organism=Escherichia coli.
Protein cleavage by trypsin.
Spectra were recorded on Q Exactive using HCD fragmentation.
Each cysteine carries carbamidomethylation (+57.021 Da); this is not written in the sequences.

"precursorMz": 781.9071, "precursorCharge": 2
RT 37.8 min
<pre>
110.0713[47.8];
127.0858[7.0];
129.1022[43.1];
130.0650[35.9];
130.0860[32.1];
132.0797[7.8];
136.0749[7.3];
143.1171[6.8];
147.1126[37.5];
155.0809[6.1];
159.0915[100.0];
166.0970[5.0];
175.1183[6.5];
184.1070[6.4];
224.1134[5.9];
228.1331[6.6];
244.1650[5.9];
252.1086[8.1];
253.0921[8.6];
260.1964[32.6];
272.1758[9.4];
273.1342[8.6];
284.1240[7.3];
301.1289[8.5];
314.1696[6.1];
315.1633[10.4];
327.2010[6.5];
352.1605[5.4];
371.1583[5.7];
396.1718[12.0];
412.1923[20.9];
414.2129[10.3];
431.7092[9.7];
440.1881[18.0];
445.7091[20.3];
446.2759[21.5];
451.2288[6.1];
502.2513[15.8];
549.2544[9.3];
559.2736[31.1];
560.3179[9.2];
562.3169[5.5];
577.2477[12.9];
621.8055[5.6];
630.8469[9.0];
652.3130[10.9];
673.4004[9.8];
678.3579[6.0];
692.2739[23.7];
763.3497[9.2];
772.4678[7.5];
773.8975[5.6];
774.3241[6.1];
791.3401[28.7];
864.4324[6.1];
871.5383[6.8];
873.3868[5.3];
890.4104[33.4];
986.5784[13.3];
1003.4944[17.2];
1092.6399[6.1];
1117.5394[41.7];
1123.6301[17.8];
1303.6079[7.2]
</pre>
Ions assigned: 147.1126 y(1) +K, 260.1964 y(2) +L, 446.2759 y(3) +W, 560.3179 y(4) +N, 673.4004 y(5) +L, 772.4678 y(6) +V, 871.5383 y(7) +V, 1123.6301 y(9) +HD, 562.3169 y(9)(2+), 630.8469 y(10)(2+) +H, 440.1881 b(4), 577.2477 b(5) +H, 692.2739 b(6) +D, 791.3401 b(7) +V, 396.1718 b(7)(2+), 890.4104 b(8) +V, 445.7091 b(8)(2+), 1003.4944 b(9) +L, 502.2513 b(9)(2+), 1117.5394 b(10) +N, 559.2736 b(10)(2+), 1303.6079 b(11) +W, 652.3130 b(11)(2+), 129.1022 y(1)-H2O, 130.0860 y(1)-NH3, 873.3868 b(8)-NH3, 412.1923 a(4), 549.2544 a(5), 763.3497 a(7), 224.1134 int. NH-CO, 228.1331 int. LN, 252.1086 int. NH, 253.0921 int. HD, 273.1342 int. NW-CO, 301.1289 int. NW, 314.1696 int. DVV, 327.2010 int. VLN, 352.1605 int. HDV, 414.2129 int. LNW, 451.2288 int. HDVV, 110.0713 imm(H), 159.0915 imm(W)
Likeliest peptide: TSNHHDVVLNWLK (confidence 0.99)
Calculated monoisotopic mass: 1561.8001 Da; Precursor error: -0.3 ppm; Explained intensity: 81%; Bonds covered: 10 of 12; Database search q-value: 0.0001; Neutral mass: 1561.800 Da